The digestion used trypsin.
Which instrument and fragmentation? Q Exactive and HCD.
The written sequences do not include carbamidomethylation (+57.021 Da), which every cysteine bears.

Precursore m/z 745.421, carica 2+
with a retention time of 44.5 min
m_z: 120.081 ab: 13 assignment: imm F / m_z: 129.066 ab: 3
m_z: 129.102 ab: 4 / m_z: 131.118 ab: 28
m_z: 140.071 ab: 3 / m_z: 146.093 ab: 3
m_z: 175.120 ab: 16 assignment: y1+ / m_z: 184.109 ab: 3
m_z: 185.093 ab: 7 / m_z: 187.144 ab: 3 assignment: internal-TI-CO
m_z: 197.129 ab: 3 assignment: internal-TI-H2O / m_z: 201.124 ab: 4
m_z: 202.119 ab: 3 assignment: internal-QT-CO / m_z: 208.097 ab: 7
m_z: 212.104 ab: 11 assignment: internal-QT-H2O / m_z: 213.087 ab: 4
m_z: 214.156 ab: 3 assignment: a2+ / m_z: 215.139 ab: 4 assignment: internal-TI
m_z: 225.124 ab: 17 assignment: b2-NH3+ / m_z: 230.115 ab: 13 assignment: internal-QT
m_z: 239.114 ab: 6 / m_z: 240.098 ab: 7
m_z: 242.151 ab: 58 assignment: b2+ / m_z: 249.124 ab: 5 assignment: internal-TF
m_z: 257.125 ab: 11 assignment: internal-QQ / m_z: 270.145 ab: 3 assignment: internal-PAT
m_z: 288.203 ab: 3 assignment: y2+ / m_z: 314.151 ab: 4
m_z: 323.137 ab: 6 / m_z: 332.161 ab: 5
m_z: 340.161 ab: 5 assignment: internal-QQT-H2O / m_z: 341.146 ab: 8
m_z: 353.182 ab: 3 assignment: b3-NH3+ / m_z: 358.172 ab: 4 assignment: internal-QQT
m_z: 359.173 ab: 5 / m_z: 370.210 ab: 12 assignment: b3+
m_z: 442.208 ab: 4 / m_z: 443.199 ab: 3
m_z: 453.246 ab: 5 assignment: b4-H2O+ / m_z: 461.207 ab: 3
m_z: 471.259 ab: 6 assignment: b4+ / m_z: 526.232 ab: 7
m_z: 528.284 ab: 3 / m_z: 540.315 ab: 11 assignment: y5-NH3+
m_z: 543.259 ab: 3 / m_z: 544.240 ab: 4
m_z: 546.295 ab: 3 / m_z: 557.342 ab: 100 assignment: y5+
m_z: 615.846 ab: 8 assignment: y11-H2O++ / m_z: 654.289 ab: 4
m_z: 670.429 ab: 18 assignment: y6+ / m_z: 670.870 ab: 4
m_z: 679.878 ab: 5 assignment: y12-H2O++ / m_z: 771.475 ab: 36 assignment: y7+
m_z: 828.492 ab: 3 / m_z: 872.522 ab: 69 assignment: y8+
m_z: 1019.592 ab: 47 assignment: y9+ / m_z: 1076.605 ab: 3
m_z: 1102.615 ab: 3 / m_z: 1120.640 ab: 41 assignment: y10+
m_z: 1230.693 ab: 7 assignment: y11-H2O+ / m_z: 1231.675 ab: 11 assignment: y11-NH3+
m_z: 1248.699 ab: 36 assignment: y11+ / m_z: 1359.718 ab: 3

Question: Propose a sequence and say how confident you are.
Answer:
1) IQQTFTTIPATLR 99%

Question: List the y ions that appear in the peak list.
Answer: y1, y2, y5, y6, y7, y8, y9, y10 and y11.

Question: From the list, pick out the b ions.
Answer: b2, b3 and b4.

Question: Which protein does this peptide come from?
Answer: Peroxidase 51 (PER51, Q9SZE7, Arabidopsis thaliana), residues 51 to 63; it is shared, with other genes numbering 3.

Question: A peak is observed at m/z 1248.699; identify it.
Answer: At m/z 1248.699 the ion is y11+, which denotes the last 11 residues (QTFTTIPATLR), charge 1+.